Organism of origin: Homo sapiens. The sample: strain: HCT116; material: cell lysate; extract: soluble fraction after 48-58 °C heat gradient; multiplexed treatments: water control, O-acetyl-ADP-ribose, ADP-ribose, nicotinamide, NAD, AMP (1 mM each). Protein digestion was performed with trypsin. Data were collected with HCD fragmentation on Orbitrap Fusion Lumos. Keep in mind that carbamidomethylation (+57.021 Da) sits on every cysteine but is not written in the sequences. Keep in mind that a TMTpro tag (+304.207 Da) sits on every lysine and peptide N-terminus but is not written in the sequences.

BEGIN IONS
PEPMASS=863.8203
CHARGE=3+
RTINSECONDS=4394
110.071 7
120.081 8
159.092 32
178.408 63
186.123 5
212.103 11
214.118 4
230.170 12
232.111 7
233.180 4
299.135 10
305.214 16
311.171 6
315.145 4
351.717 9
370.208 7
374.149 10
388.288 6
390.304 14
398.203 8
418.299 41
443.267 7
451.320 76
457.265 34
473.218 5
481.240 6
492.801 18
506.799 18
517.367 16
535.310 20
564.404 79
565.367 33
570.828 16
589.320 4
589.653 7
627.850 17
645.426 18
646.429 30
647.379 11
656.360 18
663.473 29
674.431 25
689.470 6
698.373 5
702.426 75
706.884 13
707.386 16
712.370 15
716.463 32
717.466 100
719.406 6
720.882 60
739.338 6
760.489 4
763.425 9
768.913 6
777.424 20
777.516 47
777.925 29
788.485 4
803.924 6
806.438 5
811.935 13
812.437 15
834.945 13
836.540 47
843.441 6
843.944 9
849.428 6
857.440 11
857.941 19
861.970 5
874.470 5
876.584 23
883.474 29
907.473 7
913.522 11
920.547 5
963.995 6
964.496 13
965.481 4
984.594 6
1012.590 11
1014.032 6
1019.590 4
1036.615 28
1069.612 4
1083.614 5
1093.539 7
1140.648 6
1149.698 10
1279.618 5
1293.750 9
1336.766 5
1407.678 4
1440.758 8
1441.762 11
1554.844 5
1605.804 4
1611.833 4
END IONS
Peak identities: 110.071 is Imm-H, 120.081 is Imm-F, 186.123 is internal NV-CO, 212.103 is internal PN, 214.118 is internal NV, 305.214 is intact tag, 311.171 is internal PNV, 351.717 is b3 2+, 374.149 is internal CVN, 390.304 is a1, 418.299 is b1, 451.320 is y1, 457.265 is b5 2+, 473.218 is internal CVNV, 506.799 is b6 2+, 535.310 is b7 2+, 564.404 is y2, 565.367 is b2, 570.828 is b8 2+, 627.850 is b9 2+, 656.360 is b10 2+, 663.473 is y3, 674.431 is a3, 702.426 is b3, 712.370 is b11-NH3 2+, 720.882 is b11 2+, 760.489 is y4-NH3, 768.913 is b12-NH3 2+, 777.424 is b12 2+, 777.516 is y4, 777.925 is b12 2+ isotope, 857.440 is b13 2+, 857.941 is b13 2+ isotope, 876.584 is y5, 913.522 is b5, 963.995 is b15 2+, 964.496 is b15 2+ isotope, 984.594 is a6, 1012.590 is b6, 1019.590 is y6-NH3, 1036.615 is y6, 1069.612 is b7, 1140.648 is b8, 1149.698 is y7, 1440.758 is b11, 1441.762 is b11 isotope
Suggested sequence: IFHPNVGANGEICVNVLK
P(correct): 99%
Modifications: only the fixed ones
Formula: C104[13C]14H191N27[15N]4O31S
Mass error: -0.1 ppm
Bond coverage: 16 of 17
Protein match: Ubiquitin-conjugating enzyme E2 S (UBE2S, Q16763)
Precursor neutral mass: 2588.439 Da